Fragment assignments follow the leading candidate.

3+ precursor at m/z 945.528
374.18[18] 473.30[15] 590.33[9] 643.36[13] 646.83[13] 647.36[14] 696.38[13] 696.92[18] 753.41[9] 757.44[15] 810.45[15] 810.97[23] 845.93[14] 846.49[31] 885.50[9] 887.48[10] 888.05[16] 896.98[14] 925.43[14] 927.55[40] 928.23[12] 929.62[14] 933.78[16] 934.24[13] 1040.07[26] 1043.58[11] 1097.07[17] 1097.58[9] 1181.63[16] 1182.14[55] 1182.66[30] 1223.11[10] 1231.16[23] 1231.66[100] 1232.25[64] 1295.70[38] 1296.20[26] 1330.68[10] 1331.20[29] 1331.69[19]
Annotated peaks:
ion	m/z
b21^2	1231.66
b20^2	1182.14
b22^2	1295.70
b13^2	846.49
b23^2	1331.20
b17^2	1040.07
y3	374.18
b18^2	1097.07
b12^2 or a5	810.45
y4	473.30
y7	757.44
b9^2	647.36
y9-17 or y18-18^2	925.43
b14^2	896.98
y6	643.36
b10^2	696.38
y10	1043.58
b14-18^2	887.48
y13	1330.68
y8	885.50
b8^2	590.33
Candidate: [TMTpro]-HAPLDEVLLVLDATTGQNGLVQAR (99%)
Elemental formula: C118[13C]7H209N33[15N]2O39; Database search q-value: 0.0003; Species: Streptomyces formicae; Observed mass: 2833.562 Da; Order taken from the database: H1-L8, D12-A13, T15-G16, G19-L20

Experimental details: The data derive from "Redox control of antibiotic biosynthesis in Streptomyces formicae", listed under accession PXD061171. Species of origin: Streptomyces formicae. Experimental condition: material: whole-cell biomass; medium: SFM agar; time: 5 days growth. Digestion was done with trypsin. The peptide ions were fragmented by CID; the mass spectrometer was Orbitrap Eclipse. Fragment m/z values are accurate only to about 0.5.